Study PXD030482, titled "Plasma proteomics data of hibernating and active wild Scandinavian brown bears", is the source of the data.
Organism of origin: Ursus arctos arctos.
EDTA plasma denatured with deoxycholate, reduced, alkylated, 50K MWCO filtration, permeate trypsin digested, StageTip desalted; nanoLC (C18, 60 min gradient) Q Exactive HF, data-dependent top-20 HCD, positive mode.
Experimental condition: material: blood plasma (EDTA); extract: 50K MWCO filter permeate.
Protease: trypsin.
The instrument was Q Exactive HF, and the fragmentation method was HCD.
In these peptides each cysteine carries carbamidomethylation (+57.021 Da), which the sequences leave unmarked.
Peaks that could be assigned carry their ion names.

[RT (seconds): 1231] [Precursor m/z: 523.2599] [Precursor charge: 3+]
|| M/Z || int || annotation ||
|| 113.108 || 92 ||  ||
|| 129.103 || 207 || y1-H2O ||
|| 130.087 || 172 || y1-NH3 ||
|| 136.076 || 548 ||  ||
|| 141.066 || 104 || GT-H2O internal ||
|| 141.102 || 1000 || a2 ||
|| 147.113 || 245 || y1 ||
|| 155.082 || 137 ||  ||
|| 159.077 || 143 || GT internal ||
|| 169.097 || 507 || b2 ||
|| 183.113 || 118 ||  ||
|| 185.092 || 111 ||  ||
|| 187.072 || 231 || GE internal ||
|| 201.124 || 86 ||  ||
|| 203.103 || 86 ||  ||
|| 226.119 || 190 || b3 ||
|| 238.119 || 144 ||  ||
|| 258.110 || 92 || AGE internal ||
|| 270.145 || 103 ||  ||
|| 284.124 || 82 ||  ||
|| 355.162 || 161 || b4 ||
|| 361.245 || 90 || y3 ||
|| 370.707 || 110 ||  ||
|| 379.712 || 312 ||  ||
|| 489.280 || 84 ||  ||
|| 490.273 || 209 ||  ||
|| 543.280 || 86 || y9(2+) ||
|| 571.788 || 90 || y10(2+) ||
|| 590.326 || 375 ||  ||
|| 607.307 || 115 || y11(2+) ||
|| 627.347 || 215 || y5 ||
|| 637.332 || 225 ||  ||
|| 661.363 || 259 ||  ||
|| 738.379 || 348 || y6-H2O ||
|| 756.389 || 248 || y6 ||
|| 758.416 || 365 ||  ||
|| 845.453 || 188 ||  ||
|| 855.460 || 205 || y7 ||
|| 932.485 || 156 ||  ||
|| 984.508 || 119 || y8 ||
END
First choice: (+26)-AAGEAGTEVEHETLK - high, 85%
Theoretical neutral mass: 1566.7526 Da
Share of listed intensity explained: 55%
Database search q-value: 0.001